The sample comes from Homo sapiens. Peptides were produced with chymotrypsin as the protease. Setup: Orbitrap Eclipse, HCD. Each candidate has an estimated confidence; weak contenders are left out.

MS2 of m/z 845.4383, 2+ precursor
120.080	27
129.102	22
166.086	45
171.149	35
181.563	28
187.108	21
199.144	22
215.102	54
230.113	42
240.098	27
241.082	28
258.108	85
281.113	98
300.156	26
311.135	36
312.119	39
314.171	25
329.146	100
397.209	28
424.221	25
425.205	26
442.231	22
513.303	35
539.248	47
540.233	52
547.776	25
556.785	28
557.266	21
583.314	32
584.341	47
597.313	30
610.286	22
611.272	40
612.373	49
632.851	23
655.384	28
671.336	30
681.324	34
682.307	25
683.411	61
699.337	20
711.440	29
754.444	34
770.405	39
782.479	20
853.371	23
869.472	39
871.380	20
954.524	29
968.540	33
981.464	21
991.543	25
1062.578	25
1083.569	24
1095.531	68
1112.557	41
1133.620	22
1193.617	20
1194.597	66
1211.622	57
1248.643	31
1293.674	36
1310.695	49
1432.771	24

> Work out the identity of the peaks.
y1	166.086
y2	281.113
y9	991.543
y10	1062.578
y11	1133.620
y12	1248.643
y14	1432.771
b2	258.108
b3	329.146
b4	442.231
b7	699.337
b9	871.380
b11	1112.557
b11^2+	556.785
b12	1211.622
b13	1310.695
b2-H2O	240.098
b2-NH3	241.082
b3-H2O	311.135
b3-NH3	312.119
b4-H2O	424.221
b4-NH3	425.205
b5-H2O	539.248
b5-NH3	540.233
b6-H2O	610.286
b6-NH3	611.272
b7-H2O	681.324
b7-NH3	682.307
b9-H2O	853.371
b10-H2O	981.464
b11-NH3	1095.531
b11-H2O^2+	547.776
b12-H2O	1193.617
b12-NH3	1194.597
b12-H2O^2+	597.313
b13-NH3	1293.674
a2	230.113
a7	671.336
internal VV-CO	171.149
internal VD-CO	187.108
internal VV	199.144
internal VD	215.102
internal ALD	300.156
internal EAL	314.171
Imm-F	120.080

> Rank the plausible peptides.
QEALDAAGDKLVVVDF, 99%

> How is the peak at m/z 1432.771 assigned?
m/z 1432.771 represents y14, namely the last 14 residues (ALDAAGDKLVVVDF), charge 1+.

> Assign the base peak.
m/z 329.146 represents b3, namely the first 3 residues (QEA), charge 1+.

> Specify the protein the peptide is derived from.
Thioredoxin (TXN, P10599), residues 12 to 27.